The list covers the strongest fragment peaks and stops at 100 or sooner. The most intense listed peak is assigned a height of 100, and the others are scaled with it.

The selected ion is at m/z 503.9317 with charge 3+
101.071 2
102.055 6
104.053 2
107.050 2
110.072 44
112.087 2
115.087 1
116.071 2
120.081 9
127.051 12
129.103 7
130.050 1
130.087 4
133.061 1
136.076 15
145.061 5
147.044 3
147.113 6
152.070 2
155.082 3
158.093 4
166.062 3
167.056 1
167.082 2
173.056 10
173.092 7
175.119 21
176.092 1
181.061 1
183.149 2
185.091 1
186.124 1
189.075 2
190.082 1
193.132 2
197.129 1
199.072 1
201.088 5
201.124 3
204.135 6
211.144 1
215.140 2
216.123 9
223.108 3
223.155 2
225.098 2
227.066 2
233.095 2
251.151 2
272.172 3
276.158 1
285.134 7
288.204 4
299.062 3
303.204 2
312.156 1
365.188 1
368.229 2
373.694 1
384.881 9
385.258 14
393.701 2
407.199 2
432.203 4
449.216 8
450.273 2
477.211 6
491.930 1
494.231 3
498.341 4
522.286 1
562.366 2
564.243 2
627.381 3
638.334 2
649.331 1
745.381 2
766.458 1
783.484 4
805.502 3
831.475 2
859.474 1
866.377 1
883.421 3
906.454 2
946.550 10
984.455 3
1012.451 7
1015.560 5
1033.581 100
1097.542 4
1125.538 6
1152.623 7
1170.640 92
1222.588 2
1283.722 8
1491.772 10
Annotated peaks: 175.119 = y1, 288.204 = y2, 385.258 = y3, 193.132 = y3^2+, 498.341 = y4, 627.381 = y5, 783.484 = y6, 946.550 = y7, 1033.581 = y8, 1170.640 = y9, 1283.722 = y10, 227.066 = b2, 477.211 = b4, 564.243 = b5, 1012.451 = b8, 1125.538 = b9, 1222.588 = b10, 158.093 = y1-NH3, 368.229 = y3-NH3, 766.458 = y6-NH3, 1152.623 = y9-H2O, 866.377 = b7-NH3, 199.072 = a2, 312.156 = a3, 449.216 = a4, 984.455 = a8, 1097.542 = a9, 183.149 = int LP-CO, 211.144 = int LP, 223.155 = int IH-CO, 225.098 = int HS, 251.151 = int IH, 101.071 = Q immonium, 102.055 = E immonium, 110.072 = H immonium, 112.087 = R-NH3 immonium, 136.076 = Y immonium
ID: [Gln->pyro-Glu]-QDIHSYRELPIR
Conf.: 99%
Modified residues: cyclisation to pyroglutamate on the N-terminus
Elemental formula: C67H104N20O20
Intensity explained: 66%
Cleavages seen: 10 of 11
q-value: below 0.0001
Protein: Threonine--tRNA ligase 1 (thrS, P18255)
Residues: 347-358
Species: Bacillus subtilis
Order not fixed by the main ion series: Q1-D2

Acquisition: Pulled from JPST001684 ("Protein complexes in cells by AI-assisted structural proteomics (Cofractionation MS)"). Source organism: Bacillus subtilis subsp. subtilis str. 168. Experimental condition: strain: 168. The proteins underwent trypsin digestion. What were the spectra measured on? Q Exactive.